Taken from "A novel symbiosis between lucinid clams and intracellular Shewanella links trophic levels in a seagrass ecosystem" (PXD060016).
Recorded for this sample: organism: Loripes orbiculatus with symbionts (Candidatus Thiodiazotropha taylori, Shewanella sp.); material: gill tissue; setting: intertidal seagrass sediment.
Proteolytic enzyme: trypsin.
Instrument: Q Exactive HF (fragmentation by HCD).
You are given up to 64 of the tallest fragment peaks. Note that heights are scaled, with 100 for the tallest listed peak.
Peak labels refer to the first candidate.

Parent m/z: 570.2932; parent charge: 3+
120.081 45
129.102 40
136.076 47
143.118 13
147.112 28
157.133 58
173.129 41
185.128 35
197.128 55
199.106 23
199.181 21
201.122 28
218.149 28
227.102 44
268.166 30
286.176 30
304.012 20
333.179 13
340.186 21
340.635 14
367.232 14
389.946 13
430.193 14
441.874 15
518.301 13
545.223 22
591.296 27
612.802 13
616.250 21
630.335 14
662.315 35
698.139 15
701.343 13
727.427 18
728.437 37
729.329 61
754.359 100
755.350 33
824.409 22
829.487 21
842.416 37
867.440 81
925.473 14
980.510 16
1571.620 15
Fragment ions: 754.359 [y6], 867.440 [y7], 729.329 [b7], 136.076 [Imm-Y], 227.102 [b2-NH3], 129.102 [y1-H2O], 842.416 [b8], 147.112 [y1], 591.296 [y5], 545.223 [b5], 824.409 [b8-H2O], 616.250 [b6], 430.193 [b4], 701.343 [a7]
Suggested sequence: DKGEDALIIYDDLTK (high, 99%)
Molecular formula: C75H121N17O28 | Error: +0.6 ppm | Intensity explained: 42% | Protein: ATP synthase subunit alpha (atpA, A0A944MBF0) | Measured neutral mass: 1707.858 Da | Residues whose order the peaks leave open: D1-E4, D11-T14